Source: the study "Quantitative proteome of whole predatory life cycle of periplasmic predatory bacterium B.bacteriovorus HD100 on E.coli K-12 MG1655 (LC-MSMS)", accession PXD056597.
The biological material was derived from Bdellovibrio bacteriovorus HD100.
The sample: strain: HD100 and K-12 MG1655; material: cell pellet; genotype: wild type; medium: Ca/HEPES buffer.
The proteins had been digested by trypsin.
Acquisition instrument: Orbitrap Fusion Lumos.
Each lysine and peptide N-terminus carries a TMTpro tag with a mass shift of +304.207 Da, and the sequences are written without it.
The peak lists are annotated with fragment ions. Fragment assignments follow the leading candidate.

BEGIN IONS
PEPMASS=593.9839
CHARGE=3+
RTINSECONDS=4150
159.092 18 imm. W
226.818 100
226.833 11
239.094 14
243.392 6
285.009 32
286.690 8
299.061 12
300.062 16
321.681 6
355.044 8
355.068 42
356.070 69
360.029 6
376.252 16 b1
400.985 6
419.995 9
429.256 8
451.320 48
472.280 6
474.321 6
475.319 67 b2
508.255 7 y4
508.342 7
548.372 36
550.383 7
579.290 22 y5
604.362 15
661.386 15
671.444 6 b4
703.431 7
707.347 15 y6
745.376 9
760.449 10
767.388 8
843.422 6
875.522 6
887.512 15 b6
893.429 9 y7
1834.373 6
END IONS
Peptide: AVPVSEWQATMTR (99%)
Backbone bonds with an ion: 7 of 12
From protein: Protein glutaminase domain-containing protein (Bd2842, Q6MJD7)
Residues: 181-193
Organism: Bdellovibrio bacteriovorus
Precursor neutral mass: 1778.930 Da